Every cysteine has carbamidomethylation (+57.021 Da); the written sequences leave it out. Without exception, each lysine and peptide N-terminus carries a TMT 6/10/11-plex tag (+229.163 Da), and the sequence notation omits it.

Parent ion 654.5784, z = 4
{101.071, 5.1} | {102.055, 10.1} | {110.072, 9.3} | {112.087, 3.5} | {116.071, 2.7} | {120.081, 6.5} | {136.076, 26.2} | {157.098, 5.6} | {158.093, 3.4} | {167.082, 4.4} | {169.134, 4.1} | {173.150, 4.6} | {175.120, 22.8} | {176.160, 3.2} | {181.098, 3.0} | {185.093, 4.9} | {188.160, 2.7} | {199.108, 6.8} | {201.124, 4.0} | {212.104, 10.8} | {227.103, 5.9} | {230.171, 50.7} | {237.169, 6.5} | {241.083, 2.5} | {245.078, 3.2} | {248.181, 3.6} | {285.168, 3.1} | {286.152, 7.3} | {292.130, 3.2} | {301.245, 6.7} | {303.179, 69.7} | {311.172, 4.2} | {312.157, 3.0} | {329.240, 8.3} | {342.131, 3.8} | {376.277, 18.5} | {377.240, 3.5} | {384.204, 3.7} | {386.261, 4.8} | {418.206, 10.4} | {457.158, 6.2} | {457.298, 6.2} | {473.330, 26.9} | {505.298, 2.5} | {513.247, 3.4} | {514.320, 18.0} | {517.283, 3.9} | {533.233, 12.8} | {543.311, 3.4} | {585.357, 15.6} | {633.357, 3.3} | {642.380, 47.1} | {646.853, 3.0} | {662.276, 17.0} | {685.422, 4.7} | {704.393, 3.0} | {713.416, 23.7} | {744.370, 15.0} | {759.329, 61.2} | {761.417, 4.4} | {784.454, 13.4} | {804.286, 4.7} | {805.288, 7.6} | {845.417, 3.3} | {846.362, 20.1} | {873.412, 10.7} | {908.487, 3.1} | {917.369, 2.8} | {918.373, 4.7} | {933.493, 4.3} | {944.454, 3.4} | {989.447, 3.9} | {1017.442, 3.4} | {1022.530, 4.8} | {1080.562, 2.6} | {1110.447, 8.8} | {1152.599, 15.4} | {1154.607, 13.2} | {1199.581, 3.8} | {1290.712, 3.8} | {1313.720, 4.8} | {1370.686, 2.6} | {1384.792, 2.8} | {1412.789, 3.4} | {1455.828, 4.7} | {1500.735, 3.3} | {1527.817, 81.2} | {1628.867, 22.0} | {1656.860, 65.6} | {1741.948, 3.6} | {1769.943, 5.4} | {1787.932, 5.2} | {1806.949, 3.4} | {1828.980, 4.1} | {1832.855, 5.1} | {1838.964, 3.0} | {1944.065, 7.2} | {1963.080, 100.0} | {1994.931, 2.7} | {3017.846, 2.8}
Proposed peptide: VGAGAGAAPFREVDEISPEDDQR
How sure: high, 99%
Mods: only the fixed ones; Calculated monoisotopic mass: 2614.2826 Da; Precursor error: +0.7 ppm; Share of listed intensity explained: 63%; Bond coverage: 19 of 22; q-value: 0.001; Protein's organism: Homo sapiens; Measured neutral mass: 2614.284 Da
Annotation: 101.071 Imm-Q, 102.055 Imm-E, 112.087 Imm-R-NH3, 120.081 Imm-F, 157.098 SP-CO internal, 158.093 y1-NH3, 167.082 SP-H2O internal, 175.120 y1, 185.093 SP internal, 199.108 PE-CO internal, 201.124 IS internal, 227.103 PE internal, 230.171 intact tag, 245.078 DE internal, 285.168 y2-H2O, 286.152 y2-NH3, 301.245 a1, 303.179 y2, 329.240 b1, 342.131 PED internal, 386.261 b2, 418.206 y3, 457.158 PEDD internal, 457.298 b3, 514.320 b4, 533.233 y4, 585.357 b5, 642.380 b6, 662.276 y5, 685.422 a7, 713.416 b7, 744.370 PFREVD internal, 759.329 y6, 784.454 b8, 846.362 y7, 1313.720 b12, 1384.792 a13, 1412.789 b13, 1527.817 b14, 1628.867 a15, 1656.860 b15, 1741.948 a16, 1769.943 b16, 1838.964 b17-H2O

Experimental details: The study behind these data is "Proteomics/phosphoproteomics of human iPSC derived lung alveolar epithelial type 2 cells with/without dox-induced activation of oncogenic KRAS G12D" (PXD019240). Organism of origin: Homo sapiens. Recorded for this sample: strain: iPSC line with NKX2-1 GFP and SFTPC tdTomato reporters; material: iPSC-derived alveolar epithelial type 2 cells; genotype: doxycycline-inducible KRAS G12D in AAVS1; extract: whole proteome; tmt mix: doxycycline vs vehicle. Protease used: trypsin. The peptides were measured on Q Exactive HF-X. The software merged each recognised isotope cluster into one peak at charge 1.